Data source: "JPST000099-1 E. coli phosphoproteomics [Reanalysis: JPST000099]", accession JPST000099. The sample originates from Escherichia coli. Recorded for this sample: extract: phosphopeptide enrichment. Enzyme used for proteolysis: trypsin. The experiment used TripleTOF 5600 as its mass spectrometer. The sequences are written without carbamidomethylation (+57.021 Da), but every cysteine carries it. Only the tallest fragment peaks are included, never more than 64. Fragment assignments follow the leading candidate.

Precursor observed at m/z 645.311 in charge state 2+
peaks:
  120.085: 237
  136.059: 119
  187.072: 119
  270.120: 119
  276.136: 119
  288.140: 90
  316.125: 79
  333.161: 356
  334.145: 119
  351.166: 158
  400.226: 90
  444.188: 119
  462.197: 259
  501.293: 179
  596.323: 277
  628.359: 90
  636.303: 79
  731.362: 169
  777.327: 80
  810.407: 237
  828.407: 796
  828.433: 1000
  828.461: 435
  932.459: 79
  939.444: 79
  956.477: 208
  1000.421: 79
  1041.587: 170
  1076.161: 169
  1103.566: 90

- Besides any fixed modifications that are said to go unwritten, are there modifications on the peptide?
  No, none to report.

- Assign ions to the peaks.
  400.226  y3 +QPR
731.362  y6 +TET
828.433  y7 +P
956.477  y8 +Q
1103.566  y9 +F
187.072  b2 +EG
334.145  b3 +F
462.197  b4 +Q
810.407  y7-H2O
939.444  y8-NH3
316.125  b3-H2O
444.188  b4-H2O
1000.421  b9-H2O
636.303  prec-H2O++
276.136  internal-FQ

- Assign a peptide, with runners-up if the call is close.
  EGFQPTETQPR, probability 0.99

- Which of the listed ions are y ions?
  y3, y6, y7, y8 and y9.

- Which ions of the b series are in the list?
  b2, b3 and b4.

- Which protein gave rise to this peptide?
  6-phosphogluconolactonase (pgl, Q8X926), residues 268 to 278.